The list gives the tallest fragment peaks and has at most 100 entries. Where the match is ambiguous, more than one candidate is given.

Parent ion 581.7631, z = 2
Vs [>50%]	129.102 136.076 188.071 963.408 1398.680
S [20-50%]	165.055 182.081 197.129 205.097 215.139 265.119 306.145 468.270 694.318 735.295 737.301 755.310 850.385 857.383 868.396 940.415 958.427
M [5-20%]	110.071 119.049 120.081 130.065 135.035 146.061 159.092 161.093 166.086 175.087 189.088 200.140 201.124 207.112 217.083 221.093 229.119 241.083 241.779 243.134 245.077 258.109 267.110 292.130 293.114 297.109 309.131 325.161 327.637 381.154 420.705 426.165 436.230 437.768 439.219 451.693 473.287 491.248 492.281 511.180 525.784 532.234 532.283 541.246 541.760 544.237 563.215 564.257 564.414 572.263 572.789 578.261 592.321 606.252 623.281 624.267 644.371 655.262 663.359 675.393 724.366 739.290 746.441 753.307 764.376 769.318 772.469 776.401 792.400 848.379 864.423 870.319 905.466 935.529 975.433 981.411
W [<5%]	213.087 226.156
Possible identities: {"LEHNEAYTW": "99%"}
Modified residues: none
Theoretical neutral mass: 1161.5091 Da
Explained intensity: 25%
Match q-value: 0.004
Protein: Oxysterol-binding protein-related protein 1 (OSBPL1A, Q9BXW6)
Protein's organism: Homo sapiens
Annotation:
m/z 205.097: y(1)
m/z 306.145: y(2)
m/z 243.134: b(2)
m/z 623.281: b(5)
m/z 694.318: b(6)
m/z 857.383: b(7)
m/z 958.427: b(8)
m/z 451.693: y(7)-H2O++
m/z 606.252: b(5)-NH3
m/z 940.415: b(8)-H2O
m/z 215.139: a(2)
m/z 381.154: int EHN
m/z 110.071: imm H
m/z 136.076: imm Y
m/z 159.092: imm W

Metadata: Species sampled: Homo sapiens. Keep in mind that nobody digested this sample with a protease before measuring it. The instrument was Orbitrap Ascend.